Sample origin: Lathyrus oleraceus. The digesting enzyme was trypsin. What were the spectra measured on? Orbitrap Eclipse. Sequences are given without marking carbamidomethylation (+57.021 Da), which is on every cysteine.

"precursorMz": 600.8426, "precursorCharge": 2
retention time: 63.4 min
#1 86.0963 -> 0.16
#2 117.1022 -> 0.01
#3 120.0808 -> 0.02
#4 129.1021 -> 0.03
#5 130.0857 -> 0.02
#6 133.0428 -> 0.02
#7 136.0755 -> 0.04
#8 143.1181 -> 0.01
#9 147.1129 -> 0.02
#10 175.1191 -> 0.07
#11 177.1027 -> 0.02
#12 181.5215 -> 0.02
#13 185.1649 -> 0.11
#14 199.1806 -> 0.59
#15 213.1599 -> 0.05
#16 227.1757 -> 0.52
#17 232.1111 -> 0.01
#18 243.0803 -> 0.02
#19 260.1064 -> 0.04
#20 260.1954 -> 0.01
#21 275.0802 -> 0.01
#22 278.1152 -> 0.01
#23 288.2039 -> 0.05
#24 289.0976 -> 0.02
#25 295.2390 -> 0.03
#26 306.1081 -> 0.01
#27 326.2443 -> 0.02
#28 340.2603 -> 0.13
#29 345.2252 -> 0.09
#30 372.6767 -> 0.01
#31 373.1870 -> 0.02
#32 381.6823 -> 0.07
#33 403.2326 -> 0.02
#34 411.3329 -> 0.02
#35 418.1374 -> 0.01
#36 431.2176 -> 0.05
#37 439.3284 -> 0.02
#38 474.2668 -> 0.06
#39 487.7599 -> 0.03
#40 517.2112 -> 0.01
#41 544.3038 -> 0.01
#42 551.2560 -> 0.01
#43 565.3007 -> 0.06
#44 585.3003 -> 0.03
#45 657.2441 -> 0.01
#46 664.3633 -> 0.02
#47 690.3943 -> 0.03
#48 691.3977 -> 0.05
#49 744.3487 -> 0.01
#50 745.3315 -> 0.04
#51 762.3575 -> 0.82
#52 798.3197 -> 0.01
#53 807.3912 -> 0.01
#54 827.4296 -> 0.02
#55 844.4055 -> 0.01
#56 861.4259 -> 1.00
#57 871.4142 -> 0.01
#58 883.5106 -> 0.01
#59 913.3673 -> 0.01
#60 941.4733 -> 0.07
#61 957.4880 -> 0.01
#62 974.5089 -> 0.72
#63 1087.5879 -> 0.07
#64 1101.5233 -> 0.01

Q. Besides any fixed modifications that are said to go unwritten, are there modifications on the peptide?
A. None to report.

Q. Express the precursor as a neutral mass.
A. 1199.671 Da; that is (m/z − 1.00728) times 2.

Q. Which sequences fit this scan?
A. LLIVCQEGLR (near certain)

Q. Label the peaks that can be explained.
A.
y1	175.1191
y2	288.2039
y3	345.2252
y4	474.2668
y6	762.3575
y6++	381.6823
y7	861.4259
y7++	431.2176
y8	974.5089
y8++	487.7599
y9	1087.5879
y9++	544.3038
b2	227.1757
b3	340.2603
b4	439.3284
y5-NH3	585.3003
y6-H2O	744.3487
y6-NH3	745.3315
y6-H2O++	372.6767
y7-NH3	844.4055
y8-NH3	957.4880
a2	199.1806
a4	411.3329
internal-IV-CO	185.1649
internal-IV	213.1599
internal-VC-CO	232.1111
internal-VC	260.1064
internal-CQ	289.0976
internal-LIV	326.2443
internal-CQE	418.1374
internal-VCQE	517.2112
Imm-L/I	86.0963
Imm-C(cam)	133.0428